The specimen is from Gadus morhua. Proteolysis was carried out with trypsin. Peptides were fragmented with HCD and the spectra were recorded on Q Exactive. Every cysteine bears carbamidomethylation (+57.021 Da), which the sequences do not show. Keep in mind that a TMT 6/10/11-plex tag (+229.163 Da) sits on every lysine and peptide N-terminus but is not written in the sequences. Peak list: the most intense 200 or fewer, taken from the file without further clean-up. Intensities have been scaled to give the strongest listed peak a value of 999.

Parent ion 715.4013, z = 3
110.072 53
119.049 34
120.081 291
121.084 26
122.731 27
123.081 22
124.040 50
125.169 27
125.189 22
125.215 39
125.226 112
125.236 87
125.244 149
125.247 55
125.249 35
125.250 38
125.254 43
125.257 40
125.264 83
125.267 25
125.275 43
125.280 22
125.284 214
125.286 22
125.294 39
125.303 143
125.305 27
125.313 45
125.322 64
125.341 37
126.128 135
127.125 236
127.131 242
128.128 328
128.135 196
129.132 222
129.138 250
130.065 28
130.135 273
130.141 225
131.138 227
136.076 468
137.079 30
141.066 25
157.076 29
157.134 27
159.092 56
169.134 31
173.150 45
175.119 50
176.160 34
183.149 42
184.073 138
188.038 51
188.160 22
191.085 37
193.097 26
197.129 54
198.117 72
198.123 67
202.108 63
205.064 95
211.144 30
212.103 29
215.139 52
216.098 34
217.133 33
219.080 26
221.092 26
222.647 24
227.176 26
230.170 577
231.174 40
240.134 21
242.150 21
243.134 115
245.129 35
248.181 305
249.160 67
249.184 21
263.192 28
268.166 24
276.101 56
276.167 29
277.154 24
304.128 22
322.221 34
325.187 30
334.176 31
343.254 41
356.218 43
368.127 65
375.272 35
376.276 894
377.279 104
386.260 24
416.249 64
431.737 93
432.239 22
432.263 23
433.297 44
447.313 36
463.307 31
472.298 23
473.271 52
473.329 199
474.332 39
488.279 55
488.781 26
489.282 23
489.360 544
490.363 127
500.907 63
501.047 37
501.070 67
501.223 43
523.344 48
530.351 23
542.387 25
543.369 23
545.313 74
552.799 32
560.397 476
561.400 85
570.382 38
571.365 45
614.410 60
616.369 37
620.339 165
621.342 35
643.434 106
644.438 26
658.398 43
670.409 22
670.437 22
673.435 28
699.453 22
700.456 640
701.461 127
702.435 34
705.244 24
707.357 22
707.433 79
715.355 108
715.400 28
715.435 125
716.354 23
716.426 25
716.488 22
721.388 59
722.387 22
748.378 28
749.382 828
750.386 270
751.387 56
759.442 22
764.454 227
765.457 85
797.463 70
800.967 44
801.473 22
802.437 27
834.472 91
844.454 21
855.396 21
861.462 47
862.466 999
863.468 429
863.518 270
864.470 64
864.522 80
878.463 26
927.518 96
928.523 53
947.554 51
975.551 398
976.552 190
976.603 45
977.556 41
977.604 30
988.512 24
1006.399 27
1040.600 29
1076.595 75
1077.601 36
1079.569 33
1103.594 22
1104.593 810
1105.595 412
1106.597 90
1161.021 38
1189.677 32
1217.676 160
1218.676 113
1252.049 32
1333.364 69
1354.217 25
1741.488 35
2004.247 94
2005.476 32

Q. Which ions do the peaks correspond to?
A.
862.466: b5
376.276: y1
749.382: b4
1104.593: b7
700.456: y5-CH4SO
230.170: tag ion
489.360: y2
560.397: y3
136.076: Y immonium
863.468: b5 iso1
1105.595: b7 iso1
975.551: b6
128.128: tag reporter
120.081: F immonium
130.135: tag reporter
863.518: y6-CH4SO
750.386: b4 iso1
129.138: tag reporter
127.131: tag reporter
127.125: tag reporter
131.138: tag reporter
764.454: y5
130.141: tag reporter
129.132: tag reporter
128.135: tag reporter
976.552: b6 iso1
620.339: b3
1217.676: b8
126.128: tag reporter
490.363: y2 iso1
701.461: y5-CH4SO iso1
243.134: EL internal
1218.676: b8 iso1
643.434: y4-CH4SO
377.279: y1 iso1
927.518: y6
205.064: GM(ox) internal
834.472: a5
1106.597: b7 iso2
561.400: y3 iso1
765.457: y5 iso1
864.522: y6-CH4SO iso1
707.433: y4
1076.595: a7
249.160: LY-CO internal
368.127: YGM(ox) internal
864.470: b5 iso2
416.249: b1
721.388: a4
276.101: GM(ox)A internal
159.092: W immonium
751.387: b4 iso2
928.523: y6 iso1
215.139: EL-CO internal
473.271: b2
947.554: a6
976.603: y7-CH4SO
356.218: ELL internal
977.556: b6 iso2
231.174: tag ion iso1
191.085: M(ox)A-CO internal
1077.601: a7 iso1
621.342: b3 iso1
1189.677: a8
334.176: LYG internal
137.079: Y immonium iso1
977.604: y7-CH4SO iso1
1040.600: y7
715.400: parent^3
219.080: M(ox)A internal
227.176: LL internal
121.084: F immonium iso1
221.092: YG internal
193.097: YG-CO internal
644.438: y4-CH4SO iso1
542.387: y3-H2O
277.154: LY internal
543.369: y3-NH3
722.387: a4 iso1
844.454: b5-H2O

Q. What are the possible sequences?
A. WGFELLELYGM(ox)ALK
ID confidence: 0.99